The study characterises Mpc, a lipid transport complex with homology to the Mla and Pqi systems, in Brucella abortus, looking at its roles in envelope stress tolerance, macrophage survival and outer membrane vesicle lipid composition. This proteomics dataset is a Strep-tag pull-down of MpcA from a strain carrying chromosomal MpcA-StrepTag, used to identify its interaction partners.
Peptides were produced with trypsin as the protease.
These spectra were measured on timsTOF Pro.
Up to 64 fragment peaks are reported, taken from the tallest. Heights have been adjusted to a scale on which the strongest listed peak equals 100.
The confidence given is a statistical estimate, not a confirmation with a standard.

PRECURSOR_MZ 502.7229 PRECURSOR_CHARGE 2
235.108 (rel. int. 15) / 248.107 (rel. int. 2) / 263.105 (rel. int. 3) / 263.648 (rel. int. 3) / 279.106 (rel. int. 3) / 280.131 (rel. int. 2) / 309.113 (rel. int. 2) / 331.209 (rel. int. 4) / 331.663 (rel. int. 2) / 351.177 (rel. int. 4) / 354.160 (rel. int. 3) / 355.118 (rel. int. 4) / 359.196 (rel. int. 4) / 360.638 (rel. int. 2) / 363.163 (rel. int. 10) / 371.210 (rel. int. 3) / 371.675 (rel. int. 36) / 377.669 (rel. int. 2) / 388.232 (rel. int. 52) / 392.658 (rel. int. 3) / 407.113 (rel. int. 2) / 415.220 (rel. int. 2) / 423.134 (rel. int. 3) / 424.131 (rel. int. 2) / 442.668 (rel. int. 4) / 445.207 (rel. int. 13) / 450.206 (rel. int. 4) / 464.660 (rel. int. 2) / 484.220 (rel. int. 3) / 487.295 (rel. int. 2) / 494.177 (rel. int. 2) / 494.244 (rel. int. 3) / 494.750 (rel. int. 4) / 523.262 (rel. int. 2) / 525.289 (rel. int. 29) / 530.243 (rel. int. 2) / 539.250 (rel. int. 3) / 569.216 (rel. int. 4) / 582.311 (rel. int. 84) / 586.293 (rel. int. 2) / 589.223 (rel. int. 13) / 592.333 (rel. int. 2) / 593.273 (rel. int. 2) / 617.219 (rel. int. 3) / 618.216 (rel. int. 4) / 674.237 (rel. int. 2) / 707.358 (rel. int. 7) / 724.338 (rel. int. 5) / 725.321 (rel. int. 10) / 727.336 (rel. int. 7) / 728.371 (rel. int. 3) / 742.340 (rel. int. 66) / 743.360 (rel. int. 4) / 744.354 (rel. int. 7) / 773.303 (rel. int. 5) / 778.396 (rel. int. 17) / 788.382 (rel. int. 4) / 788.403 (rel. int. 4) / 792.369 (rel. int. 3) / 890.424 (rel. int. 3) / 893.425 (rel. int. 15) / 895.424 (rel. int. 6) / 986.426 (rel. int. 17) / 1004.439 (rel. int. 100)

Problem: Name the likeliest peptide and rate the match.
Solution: DFC(+57.02)GHGVGR (secure)

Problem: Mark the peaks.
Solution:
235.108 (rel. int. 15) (a2) / 248.107 (rel. int. 2) (?) / 263.105 (rel. int. 3) (b2) / 263.648 (rel. int. 3) (?) / 279.106 (rel. int. 3) (?) / 280.131 (rel. int. 2) (?) / 309.113 (rel. int. 2) (b5^2+) / 331.209 (rel. int. 4) (y3) / 331.663 (rel. int. 2) (?) / 351.177 (rel. int. 4) (GHGV internal) / 354.160 (rel. int. 3) (?) / 355.118 (rel. int. 4) (C(+57.02)GH internal) / 359.196 (rel. int. 4) (?) / 360.638 (rel. int. 2) (?) / 363.163 (rel. int. 10) (y7-17^2+) / 371.210 (rel. int. 3) (?) / 371.675 (rel. int. 36) (y7^2+) / 377.669 (rel. int. 2) (?) / 388.232 (rel. int. 52) (y4) / 392.658 (rel. int. 3) (?) / 407.113 (rel. int. 2) (?) / 415.220 (rel. int. 2) (?) / 423.134 (rel. int. 3) (b3) / 424.131 (rel. int. 2) (?) / 442.668 (rel. int. 4) (?) / 445.207 (rel. int. 13) (y8^2+) / 450.206 (rel. int. 4) (?) / 464.660 (rel. int. 2) (?) / 484.220 (rel. int. 3) (?) / 487.295 (rel. int. 2) (?) / 494.177 (rel. int. 2) (?) / 494.244 (rel. int. 3) (?) / 494.750 (rel. int. 4) (?) / 523.262 (rel. int. 2) (?) / 525.289 (rel. int. 29) (y5) / 530.243 (rel. int. 2) (?) / 539.250 (rel. int. 3) (?) / 569.216 (rel. int. 4) (?) / 582.311 (rel. int. 84) (y6) / 586.293 (rel. int. 2) (?) / 589.223 (rel. int. 13) (a5) / 592.333 (rel. int. 2) (?) / 593.273 (rel. int. 2) (?) / 617.219 (rel. int. 3) (b5) / 618.216 (rel. int. 4) (?) / 674.237 (rel. int. 2) (b6) / 707.358 (rel. int. 7) (?) / 724.338 (rel. int. 5) (?) / 725.321 (rel. int. 10) (y7-17) / 727.336 (rel. int. 7) (?) / 728.371 (rel. int. 3) (?) / 742.340 (rel. int. 66) (y7) / 743.360 (rel. int. 4) (?) / 744.354 (rel. int. 7) (?) / 773.303 (rel. int. 5) (b7) / 778.396 (rel. int. 17) (?) / 788.382 (rel. int. 4) (?) / 788.403 (rel. int. 4) (?) / 792.369 (rel. int. 3) (?) / 890.424 (rel. int. 3) (?) / 893.425 (rel. int. 15) (?) / 895.424 (rel. int. 6) (?) / 986.426 (rel. int. 17) (?) / 1004.439 (rel. int. 100) (prec)

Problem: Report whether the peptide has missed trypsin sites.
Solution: The peptide contains none.

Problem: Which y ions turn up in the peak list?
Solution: y3, y4, y5, y6, y7 and y8.

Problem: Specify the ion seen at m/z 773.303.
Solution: Peak at m/z 773.303, assigned b7: the first 7 residues (DFCGHGV), charge 1+.